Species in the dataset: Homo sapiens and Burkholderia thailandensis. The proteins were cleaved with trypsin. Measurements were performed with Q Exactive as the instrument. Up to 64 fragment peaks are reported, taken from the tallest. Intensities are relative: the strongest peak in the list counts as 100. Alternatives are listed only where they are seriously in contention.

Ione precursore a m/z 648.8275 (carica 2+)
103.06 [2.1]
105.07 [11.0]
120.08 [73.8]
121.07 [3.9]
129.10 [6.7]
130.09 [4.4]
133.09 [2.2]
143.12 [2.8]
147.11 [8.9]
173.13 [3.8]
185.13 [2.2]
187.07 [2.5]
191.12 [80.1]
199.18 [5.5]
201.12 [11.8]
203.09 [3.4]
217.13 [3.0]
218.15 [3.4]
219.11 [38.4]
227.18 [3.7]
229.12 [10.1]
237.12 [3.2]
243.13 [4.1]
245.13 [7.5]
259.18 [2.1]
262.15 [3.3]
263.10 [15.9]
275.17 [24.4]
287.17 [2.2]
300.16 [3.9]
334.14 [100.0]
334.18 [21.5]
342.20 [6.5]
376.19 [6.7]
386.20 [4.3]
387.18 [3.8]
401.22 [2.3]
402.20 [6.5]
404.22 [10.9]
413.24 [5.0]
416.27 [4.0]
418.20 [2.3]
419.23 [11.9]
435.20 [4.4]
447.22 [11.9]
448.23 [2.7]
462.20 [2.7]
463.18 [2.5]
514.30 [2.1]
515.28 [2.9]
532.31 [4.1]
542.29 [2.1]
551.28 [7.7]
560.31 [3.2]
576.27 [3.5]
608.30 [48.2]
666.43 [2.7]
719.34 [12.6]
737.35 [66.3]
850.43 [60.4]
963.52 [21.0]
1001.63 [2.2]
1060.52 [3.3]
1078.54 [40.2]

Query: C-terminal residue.
K, that is, lysine.

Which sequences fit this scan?
AFDLLEGFEGAK
Conf.: 0.99

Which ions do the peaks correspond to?
F immonium at 120.08; y1-H2O at 129.10; y1-NH3 at 130.09; y1 at 147.11; internal EG at 187.07; a2 at 191.12; internal LL-CO at 199.18; y2-NH3 at 201.12; y2 at 218.15; b2 at 219.11; internal LL at 227.18; internal DL at 229.12; internal LE at 243.13; internal FD at 263.10; y3 at 275.17; internal LEG at 300.16; b3 at 334.14; internal DLL at 342.20; internal FDL at 376.19; y4-H2O at 386.20; y4 at 404.22; internal LLEG at 413.24; internal EGFE at 463.18; a5 at 532.31; y5 at 551.28; b5 at 560.31; y6 at 608.30; y7-H2O at 719.34; y7 at 737.35; y8 at 850.43; y9 at 963.52; y10 at 1078.54

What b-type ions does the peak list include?
b2, b3 and b5.

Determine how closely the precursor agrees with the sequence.
Expected m/z 648.8272; deviation +0.5 ppm.